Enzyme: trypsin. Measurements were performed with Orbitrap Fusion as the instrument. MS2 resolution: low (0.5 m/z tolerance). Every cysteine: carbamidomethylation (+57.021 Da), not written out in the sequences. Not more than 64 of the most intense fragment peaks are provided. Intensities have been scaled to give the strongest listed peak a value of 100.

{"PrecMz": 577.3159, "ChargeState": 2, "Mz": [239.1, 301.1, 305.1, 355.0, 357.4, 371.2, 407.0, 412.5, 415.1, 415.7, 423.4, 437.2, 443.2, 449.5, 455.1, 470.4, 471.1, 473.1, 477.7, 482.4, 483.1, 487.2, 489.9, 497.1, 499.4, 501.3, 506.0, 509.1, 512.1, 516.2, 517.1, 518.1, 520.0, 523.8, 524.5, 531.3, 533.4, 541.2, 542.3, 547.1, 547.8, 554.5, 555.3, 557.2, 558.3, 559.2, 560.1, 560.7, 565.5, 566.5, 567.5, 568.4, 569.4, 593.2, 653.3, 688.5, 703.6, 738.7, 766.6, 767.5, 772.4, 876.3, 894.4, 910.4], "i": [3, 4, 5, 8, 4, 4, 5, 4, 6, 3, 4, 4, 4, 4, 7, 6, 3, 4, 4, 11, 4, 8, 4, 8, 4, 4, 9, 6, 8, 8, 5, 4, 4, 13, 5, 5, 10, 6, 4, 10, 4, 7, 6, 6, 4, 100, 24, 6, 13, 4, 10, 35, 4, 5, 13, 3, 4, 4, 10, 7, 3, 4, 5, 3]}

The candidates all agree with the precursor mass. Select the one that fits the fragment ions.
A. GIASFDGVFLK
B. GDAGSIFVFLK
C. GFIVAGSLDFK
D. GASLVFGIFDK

B, that is, GDAGSIFVFLK.

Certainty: 99%
Ion assignments:
b4 301.1
y9-H2O++ 482.4
b6-H2O 483.1
b6 501.3
y4 506.0
prec-H2O++ 568.4
y5 653.3
y6 766.6
b9-H2O 876.3
b9 894.4
y8 910.4